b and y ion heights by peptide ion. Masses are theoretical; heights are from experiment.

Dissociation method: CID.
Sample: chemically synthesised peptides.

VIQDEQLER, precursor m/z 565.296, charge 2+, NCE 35
<pre>
- 175.1190:5% "y1"
- 213.1598:20% "b2"
- 273.1557:1% "y4++"
- 304.1616:16% "y2"
- 337.6770:1% "y5++"
- 341.2183:15% "b3"
- 395.1905:1% "y6++"
- 417.2456:13% "y3"
- 456.2453:6% "b4"
- 459.2198:96% "y7++"
- 515.7618:17% "y8++"
- 545.3042:13% "y4"
- 585.2878:6% "b5"
- 674.3468:12% "y5"
- 713.3464:6% "b6"
- 789.3737:57% "y6"
- 826.4305:10% "b7"
- 917.4323:100% "y7"
- 955.4731:10% "b8"
- 1030.5164:1% "y8"
</pre>

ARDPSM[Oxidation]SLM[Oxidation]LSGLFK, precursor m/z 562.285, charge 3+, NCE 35
<pre>
- 172.0899:1% "b3++"
- 204.1363:1% "y3++"
- 228.1455:2% "b2"
- 264.1323:1% "b5++"
- 276.1630:2% "y5++"
- 294.1812:8% "y2"
- 332.7050:4% "y6++"
- 337.6500:4% "b6++"
- 343.1725:5% "b3"
- 381.1660:9% "b7++"
- 406.2227:12% "y7++"
- 407.2653:7% "y3"
- 437.7080:56% "b8++"
- 440.2252:3% "b4"
- 462.7648:12% "y8++"
- 464.2867:16% "y4"
- 506.2808:13% "y9++"
- 511.2257:44% "b9++"
- 527.2573:18% "b5"
- 551.3188:38% "y5"
- 567.7678:2% "b10++"
- 579.7985:8% "y10++"
- 611.2838:17% "b11++"
- 623.3145:3% "y11++"
- 639.7945:6% "b12++"
- 664.4028:42% "y6"
- 671.8409:10% "y12++"
- 674.2927:12% "b6"
- 696.3365:19% "b13++"
- 729.3544:17% "y13++"
- 761.3246:17% "b7"
- 769.8707:29% "b14++"
- 807.4049:2% "y14++"
- 811.4382:100% "y7"
- 874.4088:6% "b8"
- 924.5223:4% "y8"
- 1011.5543:7% "y9"
- 1021.4442:2% "b9"
- 1134.5282:1% "b10"
- 1158.5897:1% "y10"
- 1278.5817:1% "b12"
- 1391.6658:1% "b13"
</pre>

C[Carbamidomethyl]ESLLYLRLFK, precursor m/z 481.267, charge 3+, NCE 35
<pre>
- 147.1128:2% "y1"
- 204.1363:1% "y3++"
- 282.1868:1% "y4++"
- 290.0805:14% "b2"
- 294.1812:2% "y2"
- 338.7289:5% "y5++"
- 377.1125:4% "b3"
- 407.2653:2% "y3"
- 420.2605:18% "y6++"
- 476.8026:4% "y7++"
- 490.1966:2% "b4"
- 518.2682:7% "b8++"
- 533.3446:17% "y8++"
- 563.3664:3% "y4"
- 574.8102:7% "b9++"
- 576.8606:100% "y9++"
- 603.2807:3% "b5"
- 641.3819:19% "y10++"
- 648.3445:3% "b10++"
- 676.4504:8% "y5"
- 766.3440:1% "b6"
- 839.5138:5% "y6"
- 879.4280:1% "b7"
- 952.5978:1% "y7"
- 1035.5292:1% "b8"
- 1065.6819:1% "y8"
- 1148.6133:1% "b9"
</pre>

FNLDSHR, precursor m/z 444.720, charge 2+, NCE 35
<pre>
- 175.1190:7% "y1"
- 257.6221:1% "y4++"
- 262.1186:71% "b2"
- 312.1779:5% "y2"
- 314.1641:9% "y5++"
- 371.1855:31% "y6++"
- 375.2027:13% "b3"
- 399.2099:27% "y3"
- 490.2296:8% "b4"
- 514.2368:65% "y4"
- 577.2617:2% "b5"
- 627.3209:100% "y5"
- 714.3206:6% "b6"
- 741.3638:9% "y6"
</pre>

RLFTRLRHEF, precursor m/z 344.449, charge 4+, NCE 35
<pre>
- 166.0863:16% "y1"
- 209.1341:1% "b3++"
- 225.4747:1% "b5+++"
- 270.1924:5% "b2"
- 286.4962:1% "y6+++"
- 295.1288:2% "y2"
- 315.2031:5% "b7+++"
- 320.1788:4% "y7+++"
- 337.7085:8% "b5++"
- 351.1901:1% "y5++"
- 360.8894:74% "b8+++"
- 369.2016:1% "y8+++"
- 394.2505:1% "b6++"
- 403.9036:100% "b9+++"
- 406.8962:1% "y9+++"
- 417.2609:1% "b3"
- 429.2407:1% "y6++"
- 432.1878:1% "y3"
- 472.3011:18% "b7++"
- 479.7645:7% "y7++"
- 518.3085:1% "b4"
- 553.2987:2% "y8++"
- 588.2889:1% "y4"
- 609.8408:2% "y9++"
- 674.4097:1% "b5"
- 701.3729:1% "y5"
- 787.4937:1% "b6"
</pre>

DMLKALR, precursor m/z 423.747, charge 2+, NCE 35
<pre>
- 175.1190:11% "y1"
- 244.1712:5% "y4++"
- 244.6305:5% "b4++"
- 247.0747:47% "b2"
- 280.1490:1% "b5++"
- 288.2030:10% "y2"
- 300.7132:38% "y5++"
- 359.2401:73% "y3"
- 360.1588:22% "b3"
- 366.2335:100% "y6++"
- 487.3351:98% "y4"
- 488.2537:28% "b4"
- 559.2908:4% "b5"
- 600.4191:65% "y5"
- 672.3749:4% "b6"
- 731.4597:1% "y6"
</pre>

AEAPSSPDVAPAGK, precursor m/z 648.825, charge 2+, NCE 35
<pre>
- 201.0870:4% "b2"
- 204.1343:1% "y2"
- 272.1241:7% "b3"
- 275.1714:1% "y3"
- 329.1819:1% "y7++"
- 369.1768:1% "b4"
- 372.2242:23% "y4"
- 377.7083:1% "y8++"
- 421.2243:1% "y9++"
- 443.2613:13% "y5"
- 456.2089:3% "b5"
- 464.7404:1% "y10++"
- 542.3297:3% "y6"
- 543.2409:14% "b6"
- 548.7853:100% "y12++"
- 613.3066:1% "y13++"
- 640.2937:2% "b7"
- 657.3566:1% "y7"
- 754.4094:39% "y8"
- 755.3206:8% "b8"
- 841.4414:9% "y9"
- 854.3890:12% "b9"
- 925.4261:25% "b10"
- 928.4734:7% "y10"
- 1022.4789:1% "b11"
- 1025.5262:40% "y11"
- 1093.5160:2% "b12"
- 1096.5634:6% "y12"
- 1150.5375:1% "b13"
- 1225.6060:1% "y13"
</pre>

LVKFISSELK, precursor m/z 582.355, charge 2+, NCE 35
<pre>
- 213.1598:4% "b2"
- 260.1969:12% "y2"
- 301.2072:1% "b5++"
- 341.2547:4% "b3"
- 388.2393:1% "b7++"
- 389.2395:2% "y3"
- 476.2715:100% "y4"
- 476.2791:100% "y8++"
- 488.3231:14% "b4"
- 509.3026:1% "b9++"
- 525.8134:10% "y9++"
- 563.3035:15% "y5"
- 601.4072:6% "b5"
- 676.3876:26% "y6"
- 688.4392:2% "b6"
- 775.4713:1% "b7"
- 823.4560:60% "y7"
- 904.5139:12% "b8"
- 951.5510:27% "y8"
- 1017.5979:6% "b9"
- 1050.6194:1% "y9"
</pre>

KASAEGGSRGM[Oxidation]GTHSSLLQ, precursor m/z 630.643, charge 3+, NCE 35
<pre>
- 200.1394:1% "b2"
- 244.1292:1% "b5++"
- 260.1605:6% "y2"
- 287.1714:1% "b3"
- 301.1506:1% "b7++"
- 344.6667:1% "b8++"
- 358.2085:1% "b4"
- 373.2445:1% "y3"
- 422.7172:1% "b9++"
- 451.2279:1% "b10++"
- 460.2766:1% "y4"
- 487.2511:1% "b5"
- 495.2397:6% "y9++"
- 523.7504:1% "y10++"
- 524.7457:1% "b11++"
- 544.2725:38% "b6"
- 547.3086:1% "y5"
- 553.2564:1% "b12++"
- 601.2940:1% "b7"
- 603.7802:12% "b13++"
- 645.3170:1% "y12++"
- 672.3097:8% "b14++"
- 684.3675:2% "y6"
- 688.3260:1% "b8"
- 702.3384:5% "y14++"
- 715.8257:5% "b15++"
- 759.3417:9% "b16++"
- 766.8597:3% "y15++"
- 802.3783:7% "y16++"
- 815.8837:46% "b17++"
- 842.4366:1% "y8"
- 844.4272:1% "b9"
- 845.8943:15% "y17++"
- 872.4258:100% "b18++"
- 881.4128:28% "y18++"
- 901.4486:1% "b10"
- 989.4720:1% "y9"
- 1046.4935:1% "y10"
- 1048.4840:1% "b11"
- 1105.5055:1% "b12"
- 1206.5531:1% "b13"
- 1289.6267:1% "y12"
- 1346.6481:1% "y13"
- 1403.6696:1% "y14"
- 1430.6440:1% "b15"
</pre>

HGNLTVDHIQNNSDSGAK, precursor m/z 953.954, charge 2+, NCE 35
<pre>
- 275.1714:1% "y3"
- 309.1306:5% "b3"
- 362.2034:21% "y4"
- 422.2146:7% "b4"
- 477.2303:4% "y5"
- 523.2623:5% "b5"
- 558.2833:1% "b10++"
- 564.2624:9% "y6"
- 585.7785:3% "y11++"
- 615.3047:4% "b11++"
- 622.3307:11% "b6"
- 672.3262:2% "b12++"
- 678.3053:7% "y7"
- 715.8422:2% "b13++"
- 737.3577:59% "b7"
- 743.3500:4% "y14++"
- 773.3557:11% "b14++"
- 792.3483:23% "y8"
- 799.8921:20% "y15++"
- 845.3824:11% "b16++"
- 856.9136:26% "y16++"
- 874.4166:14% "b8"
- 880.9009:21% "b17++"
- 885.4243:31% "y17++"
- 920.4068:19% "y9"
- 987.5007:26% "b9"
- 1033.4908:18% "y10"
- 1115.5592:14% "b10"
- 1170.5498:100% "y11"
- 1229.6022:7% "b11"
- 1285.5768:39% "y12"
- 1343.6451:7% "b12"
- 1384.6451:16% "y13"
- 1430.6771:1% "b13"
- 1485.6929:13% "y14"
- 1545.7041:33% "b14"
- 1598.7769:10% "y15"
- 1632.7361:3% "b15"
- 1712.8198:3% "y16"
- 1769.8413:1% "y17"
</pre>

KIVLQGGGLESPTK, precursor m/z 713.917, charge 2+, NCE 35
<pre>
- 242.1863:5% "b2"
- 248.1605:2% "y2"
- 341.2547:14% "b3"
- 345.2133:17% "y3"
- 377.2345:1% "b8++"
- 394.7111:1% "y8++"
- 423.2218:1% "y9++"
- 432.2453:43% "y4"
- 454.3388:17% "b4"
- 487.2511:2% "y10++"
- 498.2979:1% "b10++"
- 561.2878:8% "y5"
- 582.3973:19% "b5"
- 593.3273:2% "y12++"
- 639.4188:8% "b6"
- 640.8641:3% "b13++"
- 649.8694:4% "y13++"
- 674.3719:4% "y6"
- 696.4403:22% "b7"
- 731.3934:8% "y7"
- 753.4617:3% "b8"
- 788.4149:19% "y8"
- 845.4363:100% "y9"
- 866.5458:8% "b9"
- 973.4949:45% "y10"
- 995.5884:46% "b10"
- 1082.6205:20% "b11"
- 1086.5790:59% "y11"
- 1179.6732:5% "b12"
- 1185.6473:70% "y12"
- 1280.7208:7% "b13"
- 1298.7314:25% "y13"
</pre>

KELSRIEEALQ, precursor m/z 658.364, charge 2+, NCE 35
<pre>
- 258.1448:1% "b2"
- 260.1605:5% "y2"
- 307.6847:1% "b5++"
- 331.1976:1% "y3"
- 364.2267:1% "b6++"
- 371.2289:1% "b3"
- 428.7480:1% "b7++"
- 429.7376:1% "y7++"
- 458.2609:1% "b4"
- 460.2402:3% "y4"
- 473.2536:1% "y8++"
- 493.2693:3% "b8++"
- 528.7878:20% "b9++"
- 585.3299:100% "b10++"
- 589.2828:1% "y5"
- 594.3170:3% "y10++"
- 614.3621:4% "b5"
- 702.3668:1% "y6"
- 727.4461:4% "b6"
- 856.4887:12% "b7"
- 858.4680:2% "y7"
- 945.5000:4% "y8"
- 985.5313:11% "b8"
- 1056.5684:15% "b9"
- 1058.5841:10% "y9"
- 1169.6525:32% "b10"
- 1187.6266:11% "y10"
</pre>

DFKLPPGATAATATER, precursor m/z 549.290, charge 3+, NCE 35
<pre>
- 175.1190:2% "y1"
- 196.1024:1% "b3++"
- 203.1082:1% "y3++"
- 238.6268:1% "y4++"
- 263.1026:3% "b2"
- 289.1506:1% "y5++"
- 301.1708:3% "b5++"
- 304.1616:8% "y2"
- 324.6692:2% "y6++"
- 360.1878:3% "y7++"
- 378.2080:1% "b7++"
- 391.1976:6% "b3"
- 405.2092:36% "y3"
- 410.7116:9% "y8++"
- 413.7265:14% "b8++"
- 446.2302:3% "y9++"
- 464.2504:44% "b9++"
- 476.2463:38% "y4"
- 499.7689:62% "b10++"
- 504.2816:25% "b4"
- 523.2673:6% "y11++"
- 535.2875:100% "b11++"
- 571.7936:6% "y12++"
- 577.2940:70% "y5"
- 585.8113:61% "b12++"
- 601.3344:4% "b5"
- 621.3299:36% "b13++"
- 628.3357:5% "y13++"
- 648.3311:61% "y6"
- 671.8537:22% "b14++"
- 692.3832:7% "y14++"
- 698.3872:2% "b6"
- 719.3682:10% "y7"
- 736.3750:9% "b15++"
- 755.4086:4% "b7"
- 765.9174:2% "y15++"
- 820.4159:4% "y8"
- 826.4457:14% "b8"
- 891.4531:1% "y9"
- 927.4935:8% "b9"
- 948.4745:1% "y10"
- 998.5306:3% "b10"
- 1069.5676:1% "b11"
- 1142.5801:1% "y12"
</pre>

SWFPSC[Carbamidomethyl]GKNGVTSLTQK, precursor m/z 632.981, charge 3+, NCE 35
<pre>
- 245.1552:1% "y4++"
- 274.1186:25% "b2"
- 275.1714:4% "y2"
- 339.1951:1% "y6++"
- 376.2191:3% "y3"
- 388.7292:1% "y7++"
- 417.2400:1% "y8++"
- 421.1870:13% "b3"
- 474.2614:1% "y9++"
- 489.3031:1% "y4"
- 518.2398:1% "b4"
- 532.7346:2% "b9++"
- 538.3090:1% "y10++"
- 561.2453:1% "b10++"
- 566.8196:1% "y11++"
- 576.3351:3% "y5"
- 605.2719:4% "b5"
- 610.7795:19% "b11++"
- 661.3033:2% "b12++"
- 677.3828:16% "y6"
- 690.3510:3% "y13++"
- 704.8193:1% "b13++"
- 738.8774:89% "y14++"
- 761.3614:1% "b14++"
- 765.3025:1% "b6"
- 776.4512:1% "y7"
- 811.8852:16% "b15++"
- 812.4116:100% "y15++"
- 822.3239:1% "b7"
- 833.4727:1% "y8"
- 905.4512:1% "y16++"
- 947.5156:1% "y9"
- 950.4189:1% "b8"
- 1064.4618:1% "b9"
- 1121.4833:1% "b10"
- 1220.5518:1% "b11"
- 1379.6947:1% "y13"
</pre>